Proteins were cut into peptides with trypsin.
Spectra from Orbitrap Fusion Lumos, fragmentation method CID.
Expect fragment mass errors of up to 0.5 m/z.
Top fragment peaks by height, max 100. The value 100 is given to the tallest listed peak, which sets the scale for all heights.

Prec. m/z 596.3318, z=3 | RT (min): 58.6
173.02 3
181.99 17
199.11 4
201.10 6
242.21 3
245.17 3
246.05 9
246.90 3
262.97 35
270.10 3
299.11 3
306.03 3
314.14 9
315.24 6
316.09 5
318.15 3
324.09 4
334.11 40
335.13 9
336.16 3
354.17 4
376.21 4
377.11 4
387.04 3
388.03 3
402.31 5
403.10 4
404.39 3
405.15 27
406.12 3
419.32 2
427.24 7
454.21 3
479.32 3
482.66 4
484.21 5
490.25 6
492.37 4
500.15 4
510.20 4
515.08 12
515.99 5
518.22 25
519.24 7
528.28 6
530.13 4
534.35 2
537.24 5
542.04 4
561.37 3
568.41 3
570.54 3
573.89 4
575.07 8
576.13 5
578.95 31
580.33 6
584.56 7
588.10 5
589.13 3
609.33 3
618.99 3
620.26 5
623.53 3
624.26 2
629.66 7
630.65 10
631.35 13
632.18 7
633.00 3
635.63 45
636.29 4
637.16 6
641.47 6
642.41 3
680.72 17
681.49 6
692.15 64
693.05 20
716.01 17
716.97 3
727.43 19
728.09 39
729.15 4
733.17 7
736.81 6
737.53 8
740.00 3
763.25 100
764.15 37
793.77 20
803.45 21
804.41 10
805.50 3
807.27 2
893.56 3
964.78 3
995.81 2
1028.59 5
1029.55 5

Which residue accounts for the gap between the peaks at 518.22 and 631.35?
That is a gap of 113.13, so it matches leucine or isoleucine (L/I) (residue mass 113.08).

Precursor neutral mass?
Evaluating 3 × (m/z − 1.00728) gives 1785.974 Da.

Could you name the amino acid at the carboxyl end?
The residue is lysine (K).

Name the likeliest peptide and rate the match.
{"DM[Oxidation]AALLKPQPAFDIIK": 0.99}

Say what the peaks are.
242.21 -> y2-H2O; 246.05 -> b2-NH3; 262.97 -> b2; 334.11 -> b3; 405.15 -> b4; 406.12 -> b4 M+1; 515.08 -> y9²⁺; 518.22 -> b5; 519.24 -> b5 M+1; 578.95 -> y10²⁺; 631.35 -> b6; 632.18 -> b6 M+1; 635.63 -> y11²⁺; 692.15 -> y12²⁺; 727.43 -> y13²⁺; 763.25 -> y14²⁺; 803.45 -> y7; 804.41 -> y7 M+1; 1028.59 -> y9

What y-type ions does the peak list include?
y7, y9, y10, y11, y12, y13 and y14.